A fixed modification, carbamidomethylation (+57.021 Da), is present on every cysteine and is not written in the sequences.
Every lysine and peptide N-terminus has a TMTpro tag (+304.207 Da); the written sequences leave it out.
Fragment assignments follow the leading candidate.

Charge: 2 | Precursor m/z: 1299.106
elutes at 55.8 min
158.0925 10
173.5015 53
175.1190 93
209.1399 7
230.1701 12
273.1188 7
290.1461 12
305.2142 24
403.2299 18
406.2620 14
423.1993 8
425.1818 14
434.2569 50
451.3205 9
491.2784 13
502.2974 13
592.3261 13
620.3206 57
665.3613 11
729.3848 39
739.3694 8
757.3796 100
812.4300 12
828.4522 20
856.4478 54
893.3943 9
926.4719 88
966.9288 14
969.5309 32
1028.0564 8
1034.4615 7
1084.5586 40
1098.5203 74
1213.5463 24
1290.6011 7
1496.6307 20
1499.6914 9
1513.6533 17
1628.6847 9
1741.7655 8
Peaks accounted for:
175.12: y1
290.15: y2
403.23: y3
502.30: y4
665.36: y5
812.43: y6
926.47: y7
1098.52: y9
1213.55: y10
1513.65: y13
1628.68: y14
1741.77: y15
434.26: b1
491.28: b2
620.32: b3
757.38: b4
856.45: b5
969.53: b6
1084.56: b7
1499.69: b11
893.39: b14^2
966.93: b15^2
158.09: y1-NH3
273.12: y2-NH3
1496.63: y13-NH3
739.37: b4-H2O
406.26: a1
592.33: a3
729.38: a4
828.45: a5
1290.60: p-NH3^2
423.20: GEHV internal
425.18: NFY internal
305.21: intact tag
Call: EGEHVIDQGDDGDNFYVIDR, high, 99%
Formula: C105[13C]7H166N28[15N]2O41 | Monoisotopic mass: 2596.2002 Da | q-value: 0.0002 | Protein: cAMP-dependent protein kinase type II-beta regulatory subunit (Prkar2b, P12369) | Neutral mass: 2596.197 Da | Stretches of unproven order: Q8-D10, G12-D13

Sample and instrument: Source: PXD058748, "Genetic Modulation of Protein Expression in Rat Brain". Sample source (organism): Rattus norvegicus. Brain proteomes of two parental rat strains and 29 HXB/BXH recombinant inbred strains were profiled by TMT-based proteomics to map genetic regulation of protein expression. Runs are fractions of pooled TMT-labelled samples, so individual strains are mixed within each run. Experimental condition: material: whole brain. The proteins were cleaved with trypsin. Instrument: Orbitrap Fusion; fragmentation: HCD.